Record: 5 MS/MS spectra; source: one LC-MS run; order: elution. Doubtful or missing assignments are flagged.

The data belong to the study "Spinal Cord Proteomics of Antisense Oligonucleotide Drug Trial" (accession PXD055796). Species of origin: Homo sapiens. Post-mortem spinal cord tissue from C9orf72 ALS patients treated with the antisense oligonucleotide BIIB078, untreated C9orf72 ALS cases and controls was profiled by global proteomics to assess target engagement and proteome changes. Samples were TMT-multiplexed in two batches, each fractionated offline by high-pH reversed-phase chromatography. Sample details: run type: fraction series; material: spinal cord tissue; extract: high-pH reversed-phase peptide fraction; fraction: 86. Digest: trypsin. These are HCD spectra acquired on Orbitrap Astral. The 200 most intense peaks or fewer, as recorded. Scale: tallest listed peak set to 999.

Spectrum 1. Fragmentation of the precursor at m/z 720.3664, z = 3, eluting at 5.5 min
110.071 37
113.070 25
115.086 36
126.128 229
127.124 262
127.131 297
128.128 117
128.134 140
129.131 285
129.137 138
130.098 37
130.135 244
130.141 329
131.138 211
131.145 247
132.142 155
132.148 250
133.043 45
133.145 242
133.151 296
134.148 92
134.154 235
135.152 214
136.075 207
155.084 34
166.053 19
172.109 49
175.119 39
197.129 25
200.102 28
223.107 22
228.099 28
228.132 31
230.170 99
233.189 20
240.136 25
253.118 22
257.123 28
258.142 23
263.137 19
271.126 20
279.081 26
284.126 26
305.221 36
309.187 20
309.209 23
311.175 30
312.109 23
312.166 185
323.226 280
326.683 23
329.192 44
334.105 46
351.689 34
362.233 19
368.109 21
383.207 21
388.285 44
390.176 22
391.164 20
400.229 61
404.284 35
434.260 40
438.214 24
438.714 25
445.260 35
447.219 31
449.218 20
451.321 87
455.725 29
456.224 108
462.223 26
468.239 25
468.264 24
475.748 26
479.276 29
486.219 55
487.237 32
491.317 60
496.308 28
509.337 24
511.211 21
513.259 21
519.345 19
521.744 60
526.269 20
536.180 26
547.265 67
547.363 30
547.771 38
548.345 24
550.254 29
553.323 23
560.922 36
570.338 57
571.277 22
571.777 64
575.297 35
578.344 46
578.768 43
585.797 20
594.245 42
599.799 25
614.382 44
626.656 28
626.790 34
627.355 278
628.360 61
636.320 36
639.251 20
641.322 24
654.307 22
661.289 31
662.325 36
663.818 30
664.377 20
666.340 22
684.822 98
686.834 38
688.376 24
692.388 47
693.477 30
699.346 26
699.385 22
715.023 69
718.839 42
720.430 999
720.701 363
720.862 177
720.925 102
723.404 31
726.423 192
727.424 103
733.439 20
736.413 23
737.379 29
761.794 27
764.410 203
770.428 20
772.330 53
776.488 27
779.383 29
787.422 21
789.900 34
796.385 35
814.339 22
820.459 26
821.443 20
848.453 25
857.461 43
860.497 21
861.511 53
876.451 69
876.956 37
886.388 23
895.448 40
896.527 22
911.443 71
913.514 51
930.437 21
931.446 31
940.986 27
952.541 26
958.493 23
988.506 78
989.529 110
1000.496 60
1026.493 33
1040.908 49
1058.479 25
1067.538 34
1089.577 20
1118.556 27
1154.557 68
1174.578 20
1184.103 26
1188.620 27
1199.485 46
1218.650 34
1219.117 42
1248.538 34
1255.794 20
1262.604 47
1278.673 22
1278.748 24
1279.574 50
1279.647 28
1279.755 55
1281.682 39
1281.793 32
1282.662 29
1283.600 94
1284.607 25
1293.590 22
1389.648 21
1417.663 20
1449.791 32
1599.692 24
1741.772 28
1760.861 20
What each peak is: tag reporter = 126.13; tag reporter = 127.12; tag reporter = 127.13; tag reporter = 128.13; tag reporter = 128.13; tag reporter = 129.13; tag reporter = 129.14; tag reporter = 130.14; tag reporter = 130.14; tag reporter = 131.14; tag reporter = 131.15; tag reporter = 132.14; tag reporter = 132.15; tag reporter = 133.15; tag reporter = 133.15; tag reporter = 134.15; tag reporter = 134.15; tag reporter = 135.15; Imm-Y = 136.08; y(1) = 175.12; GGL internal = 228.13; y(3)-NH3 = 312.17; y(3) = 329.19; y(4)-NH3 = 383.21; y(4) = 400.23; b(2) = 548.35; y(6) = 570.34; y(7) = 627.36; y(7) M+1 = 628.36; y(8) = 726.42; y(8) M+1 = 727.42; y(9) = 857.46; y(10) = 988.51; y(12) = 1174.58
Peptide call: [TMTpro]-RSYVSSGEMMVGGLAPGR with an M+1 precursor (prob. 85%)
Calculated mass: 2157.0995 Da
Share of listed intensity explained: 42%

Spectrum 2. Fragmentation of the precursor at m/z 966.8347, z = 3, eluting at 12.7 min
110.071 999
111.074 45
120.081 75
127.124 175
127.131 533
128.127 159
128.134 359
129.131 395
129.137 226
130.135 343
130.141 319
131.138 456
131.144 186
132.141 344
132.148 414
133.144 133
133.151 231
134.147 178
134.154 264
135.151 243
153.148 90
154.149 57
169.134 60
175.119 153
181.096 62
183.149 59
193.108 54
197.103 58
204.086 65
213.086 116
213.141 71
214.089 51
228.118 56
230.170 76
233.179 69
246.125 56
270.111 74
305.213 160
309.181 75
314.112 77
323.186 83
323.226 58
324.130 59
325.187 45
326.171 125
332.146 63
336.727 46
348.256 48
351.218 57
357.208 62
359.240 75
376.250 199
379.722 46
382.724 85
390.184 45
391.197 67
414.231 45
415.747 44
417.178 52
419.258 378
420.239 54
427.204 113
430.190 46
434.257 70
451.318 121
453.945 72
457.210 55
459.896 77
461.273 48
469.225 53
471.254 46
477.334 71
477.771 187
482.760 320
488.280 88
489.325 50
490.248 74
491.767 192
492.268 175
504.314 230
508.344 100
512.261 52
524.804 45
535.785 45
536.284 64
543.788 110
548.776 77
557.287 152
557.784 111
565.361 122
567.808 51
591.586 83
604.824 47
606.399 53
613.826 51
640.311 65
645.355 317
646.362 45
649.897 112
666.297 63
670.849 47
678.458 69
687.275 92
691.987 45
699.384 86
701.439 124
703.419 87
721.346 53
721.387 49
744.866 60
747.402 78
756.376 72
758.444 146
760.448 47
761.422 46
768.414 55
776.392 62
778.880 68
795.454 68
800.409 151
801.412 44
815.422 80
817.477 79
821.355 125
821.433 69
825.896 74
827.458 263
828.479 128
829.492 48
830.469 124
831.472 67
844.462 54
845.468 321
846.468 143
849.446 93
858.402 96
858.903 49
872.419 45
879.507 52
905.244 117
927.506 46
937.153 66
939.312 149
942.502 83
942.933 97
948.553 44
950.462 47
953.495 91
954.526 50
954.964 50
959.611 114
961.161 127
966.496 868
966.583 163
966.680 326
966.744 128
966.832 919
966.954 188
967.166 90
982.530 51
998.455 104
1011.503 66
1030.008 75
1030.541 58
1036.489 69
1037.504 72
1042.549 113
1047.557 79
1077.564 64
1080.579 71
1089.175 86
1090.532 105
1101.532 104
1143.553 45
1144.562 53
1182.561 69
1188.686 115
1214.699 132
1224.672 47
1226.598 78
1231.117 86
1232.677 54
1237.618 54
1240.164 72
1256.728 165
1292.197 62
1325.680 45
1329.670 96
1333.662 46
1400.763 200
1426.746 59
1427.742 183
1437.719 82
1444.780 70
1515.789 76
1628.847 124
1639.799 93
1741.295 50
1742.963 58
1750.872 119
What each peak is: Imm-H = 110.07; Imm-H M+1 = 111.07; tag reporter = 127.12; tag reporter = 127.13; tag reporter = 128.13; tag reporter = 128.13; tag reporter = 129.13; tag reporter = 129.14; tag reporter = 130.14; tag reporter = 130.14; tag reporter = 131.14; tag reporter = 131.14; tag reporter = 132.14; tag reporter = 132.15; tag reporter = 133.14; tag reporter = 133.15; tag reporter = 134.15; tag reporter = 134.15; tag reporter = 135.15; y(1) = 175.12; cleaved tag = 305.21; PDI internal = 326.17; y(3) = 359.24; b(1) = 419.26; PDIM internal = 457.21; ISHM internal = 469.23; y(4)-NH3 = 471.25; b(6)-H2O²⁺ = 482.76; y(4) = 488.28; b(6)²⁺ = 491.77; b(6)²⁺ M+1 = 492.27; b(7)-NH3²⁺ = 548.78; b(7)²⁺ = 557.29; b(7)²⁺ M+1 = 557.78; b(8)-H2O²⁺ = 604.82; b(8)²⁺ = 613.83; b(3) = 645.36; b(3) M+1 = 646.36; b(4) = 758.44; a(5) = 817.48; b(12)-NH3²⁺ = 825.90; b(5)-H2O = 827.46; y(7) = 830.47; y(7) M+1 = 831.47; b(5) = 845.47; b(5) M+1 = 846.47; a(6) = 954.53; parent³⁺ = 966.50; b(6) = 982.53; y(21)-H2O²⁺ = 1231.12; b(10)-H2O = 1437.72
Peptide call: [TMTpro]-NPEISHMLN[Deamidated]NPDIMRQTLELAR with an M+1 precursor (prob. 40%); or [TMTpro]-NPEISHMLNNPDIMRQ[Deamidated]TLELAR with an M+1 precursor (prob. 25%); or [TMTpro]-NPEISHMLNN[Deamidated]PDIMRQTLELAR with an M+1 precursor (prob. 20%)

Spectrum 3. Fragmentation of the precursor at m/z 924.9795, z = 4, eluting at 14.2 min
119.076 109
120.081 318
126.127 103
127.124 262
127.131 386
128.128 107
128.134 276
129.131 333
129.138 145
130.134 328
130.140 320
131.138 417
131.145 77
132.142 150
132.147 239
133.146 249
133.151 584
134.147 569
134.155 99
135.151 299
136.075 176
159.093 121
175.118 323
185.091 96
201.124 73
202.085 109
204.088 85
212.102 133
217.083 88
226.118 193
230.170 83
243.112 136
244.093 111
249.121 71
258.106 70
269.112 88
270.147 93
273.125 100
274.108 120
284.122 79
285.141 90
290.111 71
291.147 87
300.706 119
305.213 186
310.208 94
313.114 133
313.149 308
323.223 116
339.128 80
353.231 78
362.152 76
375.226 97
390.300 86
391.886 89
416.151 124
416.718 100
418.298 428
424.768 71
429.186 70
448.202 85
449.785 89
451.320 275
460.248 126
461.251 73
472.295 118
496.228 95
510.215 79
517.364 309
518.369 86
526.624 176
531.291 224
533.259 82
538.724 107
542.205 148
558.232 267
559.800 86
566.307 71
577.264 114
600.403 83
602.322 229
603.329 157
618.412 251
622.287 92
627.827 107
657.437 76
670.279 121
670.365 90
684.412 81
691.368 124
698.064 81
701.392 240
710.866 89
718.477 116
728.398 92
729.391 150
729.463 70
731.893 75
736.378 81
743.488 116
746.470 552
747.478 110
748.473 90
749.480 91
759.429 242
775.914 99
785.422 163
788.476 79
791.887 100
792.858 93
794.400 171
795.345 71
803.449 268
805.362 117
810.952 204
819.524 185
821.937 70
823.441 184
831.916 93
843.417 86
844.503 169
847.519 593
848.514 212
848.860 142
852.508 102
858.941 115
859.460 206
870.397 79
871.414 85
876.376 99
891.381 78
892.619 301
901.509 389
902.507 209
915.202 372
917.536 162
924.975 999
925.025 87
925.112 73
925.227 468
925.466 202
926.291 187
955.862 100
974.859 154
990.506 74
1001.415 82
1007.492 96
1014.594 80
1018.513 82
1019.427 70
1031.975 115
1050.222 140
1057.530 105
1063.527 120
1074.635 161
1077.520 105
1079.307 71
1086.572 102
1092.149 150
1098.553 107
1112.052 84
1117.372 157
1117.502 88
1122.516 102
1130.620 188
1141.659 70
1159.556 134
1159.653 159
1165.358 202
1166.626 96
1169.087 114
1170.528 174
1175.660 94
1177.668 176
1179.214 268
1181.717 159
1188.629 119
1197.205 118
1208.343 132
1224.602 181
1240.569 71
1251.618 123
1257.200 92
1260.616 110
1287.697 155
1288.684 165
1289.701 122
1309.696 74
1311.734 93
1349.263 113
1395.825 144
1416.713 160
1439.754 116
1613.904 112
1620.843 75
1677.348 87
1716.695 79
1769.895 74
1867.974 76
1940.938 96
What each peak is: Imm-F = 120.08; tag reporter = 126.13; tag reporter = 127.12; tag reporter = 127.13; tag reporter = 128.13; tag reporter = 128.13; tag reporter = 129.13; tag reporter = 129.14; tag reporter = 130.13; tag reporter = 130.14; tag reporter = 131.14; tag reporter = 131.15; tag reporter = 132.14; tag reporter = 132.15; tag reporter = 133.15; tag reporter = 133.15; tag reporter = 134.15; tag reporter = 134.16; tag reporter = 135.15; y(1) = 175.12; cleaved tag = 305.21; PQS internal = 313.15; a(1) = 390.30; b(1) = 418.30; y(4) = 460.25; y(4) M+1 = 461.25; b(2) = 517.36; b(2) M+1 = 518.37; y(5) = 531.29; PSQNM internal = 558.23; b(3)-H2O = 600.40; y(6) = 602.32; y(6) M+1 = 603.33; b(3) = 618.41; y(7) = 701.39; a(4) = 718.48; b(4) = 746.47; b(4) M+1 = 747.48; y(8)-NH3 = 785.42; a(5) = 819.52; b(5) = 847.52; b(5) M+1 = 848.51; y(9) = 901.51; y(9) M+1 = 902.51; y(10) = 1014.59; b(8)-H2O = 1141.66; b(8) = 1159.65; y(13) = 1287.70; y(14) = 1416.71
Peptide call: [TMTpro]-IVTQTPQSPSQNMFTINSETGDIVTVAAGLDR with an M+2 precursor (prob. 90%)
Calculated mass: 3693.8844 Da
Share of listed intensity explained: 39%

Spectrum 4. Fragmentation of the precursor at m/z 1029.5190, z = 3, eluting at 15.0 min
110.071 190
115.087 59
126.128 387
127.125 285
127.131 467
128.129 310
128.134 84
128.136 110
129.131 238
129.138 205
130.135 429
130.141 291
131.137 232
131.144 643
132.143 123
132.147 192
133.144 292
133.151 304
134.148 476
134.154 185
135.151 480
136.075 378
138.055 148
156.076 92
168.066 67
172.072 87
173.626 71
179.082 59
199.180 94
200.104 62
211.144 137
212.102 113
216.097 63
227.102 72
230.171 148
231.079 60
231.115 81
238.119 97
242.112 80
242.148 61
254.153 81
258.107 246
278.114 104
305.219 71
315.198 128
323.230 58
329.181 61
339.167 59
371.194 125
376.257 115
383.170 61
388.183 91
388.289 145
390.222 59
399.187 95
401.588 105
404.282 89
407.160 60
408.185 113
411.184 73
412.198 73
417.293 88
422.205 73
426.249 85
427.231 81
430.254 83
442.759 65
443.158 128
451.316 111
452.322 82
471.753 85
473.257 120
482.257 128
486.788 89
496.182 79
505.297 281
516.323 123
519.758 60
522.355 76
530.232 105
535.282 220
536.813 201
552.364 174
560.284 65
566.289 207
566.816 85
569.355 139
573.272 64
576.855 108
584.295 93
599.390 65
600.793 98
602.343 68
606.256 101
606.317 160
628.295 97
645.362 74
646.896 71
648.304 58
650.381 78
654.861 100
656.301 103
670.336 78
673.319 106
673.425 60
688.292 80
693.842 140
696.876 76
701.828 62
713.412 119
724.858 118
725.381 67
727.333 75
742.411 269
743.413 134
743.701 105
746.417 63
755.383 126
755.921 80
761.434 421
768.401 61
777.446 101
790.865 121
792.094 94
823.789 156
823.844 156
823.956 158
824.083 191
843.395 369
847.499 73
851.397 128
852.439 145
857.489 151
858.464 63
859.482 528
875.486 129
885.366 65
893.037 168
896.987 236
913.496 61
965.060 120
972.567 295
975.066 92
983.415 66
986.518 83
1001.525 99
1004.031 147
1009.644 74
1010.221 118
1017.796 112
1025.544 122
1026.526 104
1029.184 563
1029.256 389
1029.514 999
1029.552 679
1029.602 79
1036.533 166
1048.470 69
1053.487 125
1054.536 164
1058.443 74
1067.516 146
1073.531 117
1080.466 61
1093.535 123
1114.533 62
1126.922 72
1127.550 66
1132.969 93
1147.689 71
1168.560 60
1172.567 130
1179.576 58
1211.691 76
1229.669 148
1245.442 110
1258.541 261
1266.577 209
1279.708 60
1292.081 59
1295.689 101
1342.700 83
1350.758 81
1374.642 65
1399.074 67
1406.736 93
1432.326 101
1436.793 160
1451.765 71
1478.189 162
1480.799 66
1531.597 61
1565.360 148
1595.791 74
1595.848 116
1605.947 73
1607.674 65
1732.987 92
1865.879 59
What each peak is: tag reporter = 126.13; tag reporter = 127.13; tag reporter = 127.13; tag reporter = 128.13; tag reporter = 128.13; tag reporter = 128.14; tag reporter = 129.13; tag reporter = 129.14; tag reporter = 130.14; tag reporter = 130.14; tag reporter = 131.14; tag reporter = 131.14; tag reporter = 132.14; tag reporter = 132.15; tag reporter = 133.14; tag reporter = 133.15; tag reporter = 134.15; tag reporter = 134.15; tag reporter = 135.15; Imm-Y = 136.08; b(1) = 376.26; b(2) = 505.30; y(4) = 516.32; b(3) = 602.34; y(5) = 645.36; y(12)-H2O²⁺ = 724.86; y(6)-NH3 = 725.38; y(6) = 742.41; y(6) M+1 = 743.41; y(13)²⁺ = 790.87; b(6) = 859.48; b(7) = 972.57; parent³⁺ = 1029.18; parent³⁺ M+1 = 1029.51; y(8)-NH3 = 1048.47; b(9) = 1229.67; y(10) = 1266.58
Peptide call: [TMTpro]-AEPGSLLQEYINSINSC[Carbamidomethyl]YPEEIVR with an M+1 precursor (prob. 85%)
Calculated mass: 3084.5399 Da
Share of listed intensity explained: 37%

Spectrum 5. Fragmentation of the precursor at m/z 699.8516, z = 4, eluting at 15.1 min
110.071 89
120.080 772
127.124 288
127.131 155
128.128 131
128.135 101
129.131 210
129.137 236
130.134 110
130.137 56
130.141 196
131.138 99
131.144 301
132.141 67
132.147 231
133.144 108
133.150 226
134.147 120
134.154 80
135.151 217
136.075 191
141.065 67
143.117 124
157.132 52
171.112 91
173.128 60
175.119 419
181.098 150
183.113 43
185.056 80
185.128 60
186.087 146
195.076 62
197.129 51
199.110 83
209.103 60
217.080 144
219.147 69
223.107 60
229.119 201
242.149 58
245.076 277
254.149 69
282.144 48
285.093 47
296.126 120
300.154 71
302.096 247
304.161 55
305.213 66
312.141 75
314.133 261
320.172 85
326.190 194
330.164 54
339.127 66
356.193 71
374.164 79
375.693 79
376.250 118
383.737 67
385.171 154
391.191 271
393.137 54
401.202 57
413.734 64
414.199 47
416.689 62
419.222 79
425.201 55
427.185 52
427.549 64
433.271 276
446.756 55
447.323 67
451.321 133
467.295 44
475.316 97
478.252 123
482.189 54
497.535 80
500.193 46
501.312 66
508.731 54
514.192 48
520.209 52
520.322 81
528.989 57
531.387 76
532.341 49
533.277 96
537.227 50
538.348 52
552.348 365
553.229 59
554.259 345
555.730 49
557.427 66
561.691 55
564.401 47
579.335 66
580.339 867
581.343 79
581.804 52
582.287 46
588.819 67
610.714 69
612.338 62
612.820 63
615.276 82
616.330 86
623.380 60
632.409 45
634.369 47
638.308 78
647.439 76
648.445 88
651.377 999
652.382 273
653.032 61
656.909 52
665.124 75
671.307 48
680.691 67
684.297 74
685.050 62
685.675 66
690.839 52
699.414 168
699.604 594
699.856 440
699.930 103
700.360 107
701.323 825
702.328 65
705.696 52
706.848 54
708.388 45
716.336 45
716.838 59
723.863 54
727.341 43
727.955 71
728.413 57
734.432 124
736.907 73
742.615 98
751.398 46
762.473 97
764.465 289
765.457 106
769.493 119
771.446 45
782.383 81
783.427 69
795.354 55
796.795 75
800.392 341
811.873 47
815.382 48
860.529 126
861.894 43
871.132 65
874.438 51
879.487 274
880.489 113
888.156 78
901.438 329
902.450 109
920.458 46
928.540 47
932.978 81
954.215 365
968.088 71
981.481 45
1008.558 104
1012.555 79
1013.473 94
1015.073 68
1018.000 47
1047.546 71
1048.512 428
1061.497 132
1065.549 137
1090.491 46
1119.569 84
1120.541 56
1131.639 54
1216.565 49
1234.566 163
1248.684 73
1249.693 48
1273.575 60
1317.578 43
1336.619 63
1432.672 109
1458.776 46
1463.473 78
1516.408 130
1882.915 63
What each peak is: Imm-F = 120.08; tag reporter = 127.12; tag reporter = 127.13; tag reporter = 128.13; tag reporter = 128.14; tag reporter = 129.13; tag reporter = 129.14; tag reporter = 130.13; tag reporter = 130.14; tag reporter = 130.14; tag reporter = 131.14; tag reporter = 131.14; tag reporter = 132.14; tag reporter = 132.15; tag reporter = 133.14; tag reporter = 133.15; tag reporter = 134.15; tag reporter = 134.15; tag reporter = 135.15; Imm-Y = 136.08; GI-CO internal = 143.12; AL-CO internal = 157.13; GI internal = 171.11; y(1) = 175.12; AL internal = 185.13; AN internal = 186.09; TD internal = 217.08; LD internal = 229.12; GIA internal = 242.15; DE internal = 245.08; ALD internal = 300.15; DEG internal = 302.10; y(2) = 304.16; cleaved tag = 305.21; PTD internal = 314.13; GIAN internal = 356.19; y(3)-NH3 = 374.16; b(1) = 376.25; PTDA internal = 385.17; y(3) = 391.19; b(2) = 433.27; y(4)-NH3 = 537.23; a(3) = 552.35; y(4) = 554.26; b(3) = 580.34; b(3) M+1 = 581.34; a(4) = 623.38; b(4) = 651.38; b(4) M+1 = 652.38; y(5)-NH3 = 684.30; parent⁴⁺ = 699.60; parent⁴⁺ M+1 = 699.86; y(12)²⁺ = 716.84; b(5) = 764.47; y(6)-H2O = 782.38; y(6) = 800.39; b(6) = 879.49; b(6) M+1 = 880.49; y(7) = 901.44; b(8)-H2O = 1047.55; y(8) = 1048.51; b(8) = 1065.55; y(10)-H2O = 1216.57; y(10) = 1234.57; y(12) = 1432.67
Peptide call: [TMTpro]-AGFALDEGIANPTDAFTVFYSER with an M+1 precursor (prob. 99%)
Calculated mass: 2794.3775 Da
Share of listed intensity explained: 57%